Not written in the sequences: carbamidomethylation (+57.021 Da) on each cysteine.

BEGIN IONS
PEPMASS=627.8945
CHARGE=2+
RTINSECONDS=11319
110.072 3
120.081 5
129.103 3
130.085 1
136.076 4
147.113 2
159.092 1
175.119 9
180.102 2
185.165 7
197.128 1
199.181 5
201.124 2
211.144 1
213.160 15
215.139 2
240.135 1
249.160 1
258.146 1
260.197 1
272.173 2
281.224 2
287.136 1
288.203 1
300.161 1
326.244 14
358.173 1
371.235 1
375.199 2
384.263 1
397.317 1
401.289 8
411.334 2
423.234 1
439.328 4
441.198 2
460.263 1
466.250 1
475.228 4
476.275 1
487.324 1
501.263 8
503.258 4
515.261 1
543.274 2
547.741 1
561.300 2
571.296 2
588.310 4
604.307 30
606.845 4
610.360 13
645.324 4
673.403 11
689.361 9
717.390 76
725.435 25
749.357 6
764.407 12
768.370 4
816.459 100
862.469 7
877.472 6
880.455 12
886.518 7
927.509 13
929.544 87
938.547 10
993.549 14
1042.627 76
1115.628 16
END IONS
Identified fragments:
816.459: y7+
929.544: y8+
1042.627: y9+
717.390: y6+
604.307: y5+
213.160: b2+
326.244: b3+
175.119: y1+
185.165: a2+
503.258: y4+
439.328: b4+
375.199: y3+
411.334: a4+
215.139: int LT
358.173: y3-NH3+
287.136: y2-NH3+
197.128: int LT-H2O
Peptide matches:
  VLLLVLTQAER	0.99
Mods: none; Molecular formula: C57H103N15O16; Error: +3.0 ppm; Intensity explained: 63%; Bonds covered: 8 of 10; Protein match: Signal recognition particle subunit SRP68 (BN1205_076480, A0A0F7UWW5); Protein positions: 80-90; Taxon: Toxoplasma gondii; Measured neutral mass: 1253.774 Da; Stretches of unproven order: V1-L2, A9-E10

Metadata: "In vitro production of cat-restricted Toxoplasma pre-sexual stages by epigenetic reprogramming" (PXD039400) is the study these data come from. Organisms in this study: Homo sapiens and Toxoplasma gondii RH. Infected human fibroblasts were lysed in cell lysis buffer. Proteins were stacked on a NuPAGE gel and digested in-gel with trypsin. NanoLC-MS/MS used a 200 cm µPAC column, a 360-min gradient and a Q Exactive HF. Experimental condition: strain: RH AP2XII-1 mAID / AP2XI-2 mAID; material: infected human foreskin fibroblast cells; genotype: AP2XII-1 and AP2XI-2 conditional double knockdown (auxin-inducible degron); treatment: indole-3-acetic acid (AP2 depletion); time: 48 h; medium: DMEM with 10% fetal bovine serum. The proteins were cleaved with trypsin. The instrument used was Q Exactive HF.